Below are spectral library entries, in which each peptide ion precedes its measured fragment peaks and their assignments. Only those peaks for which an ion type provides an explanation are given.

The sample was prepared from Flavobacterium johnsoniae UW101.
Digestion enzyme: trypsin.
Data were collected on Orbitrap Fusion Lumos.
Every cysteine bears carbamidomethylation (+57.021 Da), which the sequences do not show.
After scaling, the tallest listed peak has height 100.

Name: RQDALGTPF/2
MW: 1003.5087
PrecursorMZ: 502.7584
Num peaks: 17
166.085 1 y1
263.137 100 y2
285.165 1 b2
364.186 1 y3
383.165 2 b3-NH3
400.191 11 b3
403.195 3 y4-H2O
411.215 1 b8-H2O^2
471.228 10 b4
493.754 3 prec-H2O^2
556.316 4 a5
584.311 13 b5
624.305 1 b6-NH3
641.332 17 b6
714.384 39 a7
724.368 23 b7-H2O
742.379 39 b7
Probability correct: 99%